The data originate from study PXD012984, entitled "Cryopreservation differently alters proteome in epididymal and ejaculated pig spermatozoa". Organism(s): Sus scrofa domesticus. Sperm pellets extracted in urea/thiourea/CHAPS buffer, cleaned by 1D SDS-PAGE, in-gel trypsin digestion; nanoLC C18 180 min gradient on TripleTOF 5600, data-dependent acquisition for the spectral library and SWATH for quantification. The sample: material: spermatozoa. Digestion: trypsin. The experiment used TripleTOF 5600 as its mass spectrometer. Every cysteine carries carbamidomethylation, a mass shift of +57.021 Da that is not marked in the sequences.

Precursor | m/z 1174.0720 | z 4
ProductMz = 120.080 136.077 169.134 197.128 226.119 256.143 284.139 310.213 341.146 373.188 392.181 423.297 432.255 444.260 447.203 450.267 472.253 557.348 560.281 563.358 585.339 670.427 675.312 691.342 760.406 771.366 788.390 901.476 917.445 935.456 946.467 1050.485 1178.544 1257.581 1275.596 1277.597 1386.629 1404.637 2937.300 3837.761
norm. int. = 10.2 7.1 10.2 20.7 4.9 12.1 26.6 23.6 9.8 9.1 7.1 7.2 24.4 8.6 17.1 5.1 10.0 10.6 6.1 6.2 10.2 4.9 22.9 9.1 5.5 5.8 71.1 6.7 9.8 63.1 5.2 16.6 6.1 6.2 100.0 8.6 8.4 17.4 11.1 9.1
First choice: AGFPVILSAPWYLDLISYGQDWKNYYEVEPQDFPGSDKER, fairly high
Modified residues: none | Formula: C220H310N50O65 | Calculated monoisotopic mass: 4692.2489 Da | Mass error: +2.1 ppm | Matched intensity: 92% | Protein: Beta-hexosaminidase subunit beta (HEXB, Q29548) | Residues: 413-452 | Organism: Sus scrofa | Observed mass: 4692.259 Da
Fragment ions: 432.26 [y3], 691.34 [y6], 788.39 [y7], 935.46 [y8], 1050.49 [y9], 1178.54 [y10], 1275.60 [y11], 1404.64 [y12], 2937.30 [y24], 3837.76 [y31], 373.19 [b4], 472.25 [b5], 585.34 [b6], 771.37 [y7-NH3], 917.45 [y8-H2O], 1257.58 [y11-H2O], 1386.63 [y12-H2O], 444.26 [a5], 557.35 [a6], 169.13 [int. PV-CO], 197.13 [int. PV], 226.12 [int. PQ], 256.14 [int. PW-CO], 284.14 [int. PW], 310.21 [int. PVI], 341.15 [int. PQD], 392.18 [int. YLD], 423.30 [int. PVIL], 447.20 [int. PWY], 675.31 [int. PWYLD], 120.08 [F immonium], 136.08 [Y immonium]